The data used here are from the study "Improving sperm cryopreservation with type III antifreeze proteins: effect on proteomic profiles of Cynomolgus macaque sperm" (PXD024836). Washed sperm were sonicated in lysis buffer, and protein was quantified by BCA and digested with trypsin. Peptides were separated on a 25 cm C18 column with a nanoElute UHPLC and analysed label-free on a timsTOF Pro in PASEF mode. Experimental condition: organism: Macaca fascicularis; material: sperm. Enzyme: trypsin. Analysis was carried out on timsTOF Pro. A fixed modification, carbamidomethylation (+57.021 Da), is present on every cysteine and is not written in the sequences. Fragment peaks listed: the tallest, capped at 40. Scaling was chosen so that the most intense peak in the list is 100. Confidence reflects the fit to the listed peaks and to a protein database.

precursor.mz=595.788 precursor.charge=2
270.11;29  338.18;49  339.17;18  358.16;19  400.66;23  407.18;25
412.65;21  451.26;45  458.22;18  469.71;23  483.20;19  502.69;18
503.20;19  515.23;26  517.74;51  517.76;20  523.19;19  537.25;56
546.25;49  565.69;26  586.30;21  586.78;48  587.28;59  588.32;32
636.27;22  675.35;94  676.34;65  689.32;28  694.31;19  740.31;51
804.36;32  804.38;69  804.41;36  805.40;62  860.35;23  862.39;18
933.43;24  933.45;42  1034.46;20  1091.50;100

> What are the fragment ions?
338.18 y2 +YR
451.26 y3 +I
588.32 y4 +H
675.35 y5 +S
804.38 y6 +E
933.43 y7 +E
517.74 y8^2+ +T
1091.50 y9 +G
546.25 y9^2+
740.31 b7
458.22 y7-H2O^2+
537.25 y9-H2O^2+
586.78 parent-H2O^2+
587.28 parent-NH3^2+

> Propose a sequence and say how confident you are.
VGTEESHIYR, probability 99%